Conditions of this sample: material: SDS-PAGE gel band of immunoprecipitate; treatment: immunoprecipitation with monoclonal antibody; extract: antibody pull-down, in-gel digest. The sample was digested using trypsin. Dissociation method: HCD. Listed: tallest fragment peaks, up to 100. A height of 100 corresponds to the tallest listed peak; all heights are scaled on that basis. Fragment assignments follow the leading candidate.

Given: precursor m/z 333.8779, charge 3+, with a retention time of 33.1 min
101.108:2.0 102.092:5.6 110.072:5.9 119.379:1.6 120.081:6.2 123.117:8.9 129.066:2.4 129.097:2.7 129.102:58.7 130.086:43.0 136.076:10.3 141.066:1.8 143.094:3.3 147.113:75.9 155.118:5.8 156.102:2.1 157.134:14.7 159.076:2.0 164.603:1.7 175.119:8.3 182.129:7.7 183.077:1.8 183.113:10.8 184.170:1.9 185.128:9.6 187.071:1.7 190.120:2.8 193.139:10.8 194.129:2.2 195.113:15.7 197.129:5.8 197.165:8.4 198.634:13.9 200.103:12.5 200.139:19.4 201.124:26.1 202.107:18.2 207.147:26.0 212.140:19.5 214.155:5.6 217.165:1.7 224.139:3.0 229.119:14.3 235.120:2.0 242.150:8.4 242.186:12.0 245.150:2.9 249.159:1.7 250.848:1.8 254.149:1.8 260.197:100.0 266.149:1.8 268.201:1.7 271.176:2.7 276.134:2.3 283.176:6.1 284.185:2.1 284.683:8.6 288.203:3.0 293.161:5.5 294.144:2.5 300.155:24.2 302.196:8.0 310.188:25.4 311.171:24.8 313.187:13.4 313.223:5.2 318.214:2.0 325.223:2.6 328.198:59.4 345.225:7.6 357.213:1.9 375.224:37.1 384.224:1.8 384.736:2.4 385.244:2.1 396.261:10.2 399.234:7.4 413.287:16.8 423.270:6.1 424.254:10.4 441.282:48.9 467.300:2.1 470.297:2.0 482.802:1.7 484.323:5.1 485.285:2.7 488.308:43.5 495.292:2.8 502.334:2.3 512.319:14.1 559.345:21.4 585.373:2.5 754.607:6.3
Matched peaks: y1 +K at 147.11, y2 +I at 260.20, y3 +D at 375.22, y4 +I at 488.31, y5 +A at 559.35, b2 +KA at 200.14, b3 +Q at 328.20, b3^2+ at 164.60, b4 +I at 441.28, b5 +A at 512.32, y1-H2O at 129.10, y1-NH3 at 130.09, y2-H2O at 242.19, y3-H2O at 357.21, y4-H2O at 470.30, b2-H2O at 182.13, b2-NH3 at 183.11, b3-H2O at 310.19, b3-NH3 at 311.17, b4-H2O at 423.27, b4-NH3 at 424.25, b4-H2O^2+ at 212.14, b5-NH3 at 495.29, a1 at 101.11, a4 at 413.29, a5 at 484.32, internal IA-CO at 157.13, internal IA at 185.13, internal AQ at 200.10, internal ID-CO at 201.12, internal QI-CO at 214.16, internal ID at 229.12, internal QI at 242.15, internal AID at 300.16, internal AQI at 313.19, internal AQIA at 384.22
Candidate peptides: {"KAQIAIDIK": "99%"}
Mods: none | Mass error: -0.6 ppm | Backbone bonds with an ion: 7 of 8 | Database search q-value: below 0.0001 | Precursor neutral mass: 998.612 Da